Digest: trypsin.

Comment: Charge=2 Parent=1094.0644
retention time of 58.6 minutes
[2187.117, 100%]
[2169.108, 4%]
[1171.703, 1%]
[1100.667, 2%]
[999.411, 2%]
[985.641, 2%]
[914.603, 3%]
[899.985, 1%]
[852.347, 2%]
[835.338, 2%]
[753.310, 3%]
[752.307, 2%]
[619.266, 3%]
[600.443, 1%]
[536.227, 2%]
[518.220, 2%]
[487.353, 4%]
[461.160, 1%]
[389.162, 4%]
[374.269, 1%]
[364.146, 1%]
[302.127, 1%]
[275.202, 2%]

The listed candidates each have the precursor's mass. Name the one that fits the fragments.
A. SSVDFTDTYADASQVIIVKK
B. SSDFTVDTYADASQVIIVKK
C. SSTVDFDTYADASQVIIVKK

Select A (SSVDFTDTYADASQVIIVKK). Count the b and y ions that match: 11 for A, 8 for B and 8 for C.

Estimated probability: 99%
Peak identities: 2187.117 is parent, 487.353 is y4, 389.162 is b4, 914.603 is y8, 619.266 is b6-H2O, 536.227 is b5, 1100.667 is y10, 835.338 is b8-H2O, 518.220 is b5-H2O, 752.307 is b7, 985.641 is y9, 600.443 is y5, 374.269 is y3, 899.985 is y16²⁺, 1171.703 is y11